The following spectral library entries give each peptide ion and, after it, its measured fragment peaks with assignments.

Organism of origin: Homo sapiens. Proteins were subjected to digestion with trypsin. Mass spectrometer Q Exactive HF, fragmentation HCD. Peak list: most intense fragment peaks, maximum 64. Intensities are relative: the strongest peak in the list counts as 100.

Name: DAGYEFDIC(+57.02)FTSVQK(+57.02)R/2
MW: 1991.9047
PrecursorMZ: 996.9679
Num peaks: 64
147.113 13
159.076 13 a2
159.091 24
175.119 36 y1
183.149 14
187.071 33 b2
193.097 40 internal-GY-CO
201.123 15
207.112 15
211.143 13
218.150 13
221.092 35 internal-GY
223.107 21
226.118 17
235.106 14
244.092 95 b3
244.164 23
246.181 11
249.159 20
251.101 13
259.107 11
265.117 16 internal-YE-CO
274.119 13 internal-IC(+57.02)
292.128 16 internal-AGY
293.111 31 internal-YE
325.119 11
341.218 29
350.133 46 internal-GYE
360.234 24 y2
362.132 16
366.130 23
373.134 12
374.134 28 internal-EFD-H2O
379.161 52 a4
392.143 22 internal-EFD
407.154 30 b4
438.203 12
587.361 17 y4
670.313 20
674.393 62 y5
683.261 12 b6
692.298 14
741.346 14
775.441 59 y6
798.285 16 b7
820.386 12
838.403 60
922.509 74 y7
925.436 27
1038.521 14
1065.513 11 y8-NH3
1082.543 100 y8
1195.625 65 y9
1293.614 12 y10-NH3
1310.650 85 y10
1311.648 86 y10+i
1313.626 16
1339.622 18
1457.719 78 y11
1458.716 89 y11+i
1460.705 19
1569.763 14
1586.757 42 y12
1587.750 50 y12+i
Certainty: 90%